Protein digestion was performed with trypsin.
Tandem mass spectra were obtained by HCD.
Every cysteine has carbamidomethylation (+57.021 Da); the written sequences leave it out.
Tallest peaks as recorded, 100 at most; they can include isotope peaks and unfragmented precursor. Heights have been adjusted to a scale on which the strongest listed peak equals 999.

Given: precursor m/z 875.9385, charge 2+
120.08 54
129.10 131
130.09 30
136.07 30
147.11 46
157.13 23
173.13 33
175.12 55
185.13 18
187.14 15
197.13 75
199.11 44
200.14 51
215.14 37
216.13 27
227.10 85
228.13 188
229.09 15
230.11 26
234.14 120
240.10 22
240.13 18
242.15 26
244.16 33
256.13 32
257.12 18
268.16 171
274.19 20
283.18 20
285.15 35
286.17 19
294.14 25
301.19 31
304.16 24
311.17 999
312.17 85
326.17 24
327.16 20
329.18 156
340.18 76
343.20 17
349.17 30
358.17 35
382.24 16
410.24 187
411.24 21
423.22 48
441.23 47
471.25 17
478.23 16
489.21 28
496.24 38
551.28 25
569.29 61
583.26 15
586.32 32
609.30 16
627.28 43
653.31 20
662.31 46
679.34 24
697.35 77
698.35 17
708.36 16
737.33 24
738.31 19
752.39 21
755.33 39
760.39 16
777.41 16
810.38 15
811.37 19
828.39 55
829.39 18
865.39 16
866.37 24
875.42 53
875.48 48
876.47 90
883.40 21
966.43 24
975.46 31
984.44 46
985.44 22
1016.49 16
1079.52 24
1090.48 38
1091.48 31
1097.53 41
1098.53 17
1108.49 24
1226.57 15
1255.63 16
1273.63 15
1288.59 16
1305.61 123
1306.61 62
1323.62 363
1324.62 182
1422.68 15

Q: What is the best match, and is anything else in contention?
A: [+43.0058]-ALTVPELTQQMFDSK (very high)

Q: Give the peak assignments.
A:
| m/z | ion |
|---|---|
| 120.08 | F immonium |
| 129.10 | y1-H2O+ |
| 130.09 | y1-NH3+ |
| 147.11 | y1+ |
| 187.14 | internal LT-CO |
| 197.13 | internal VP |
| 199.11 | internal PE-CO |
| 200.14 | a2+ |
| 215.14 | internal LT |
| 216.13 | y2-H2O+ |
| 227.10 | internal PE |
| 228.13 | b2+ |
| 230.11 | internal TQ |
| 234.14 | y2+ |
| 257.12 | internal QQ |
| 301.19 | a3+ |
| 311.17 | b3-H2O+ |
| 312.17 | b3-H2O+ isotope |
| 326.17 | internal VPE |
| 329.18 | b3+ |
| 340.18 | internal PEL |
| 343.20 | internal LTQ |
| 349.17 | y3+ |
| 358.17 | internal TQQ |
| 410.24 | b4-H2O+ |
| 411.24 | b4-H2O+ isotope |
| 441.23 | internal PELT |
| 471.25 | internal LTQQ |
| 478.23 | y4-H2O+ |
| 489.21 | internal TQQM |
| 496.24 | y4+ |
| 569.29 | internal PELTQ |
| 627.28 | y5+ |
| 653.31 | y11-H2O++ |
| 662.31 | y11++ |
| 697.35 | internal PELTQQ |
| 698.35 | internal PELTQQ isotope |
| 738.31 | y6-NH3+ |
| 755.33 | y6+ |
| 865.39 | y7-H2O+ |
| 866.37 | y7-NH3+ |
| 883.40 | y7+ |
| 966.43 | y8-H2O+ |
| 984.44 | y8+ |
| 985.44 | y8+ isotope |
| 1079.52 | y9-H2O+ |
| 1097.53 | y9+ |
| 1098.53 | y9+ isotope |
| 1226.57 | y10+ |
| 1255.63 | b11+ |
| 1305.61 | y11-H2O+ |
| 1306.61 | y11-H2O+ isotope |
| 1323.62 | y11+ |
| 1324.62 | y11+ isotope |
| 1422.68 | y12+ |

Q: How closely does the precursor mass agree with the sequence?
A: Referenced to the computed m/z of 875.9376, the error is +1.0 ppm.

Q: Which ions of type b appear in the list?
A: b2, b3 and b11.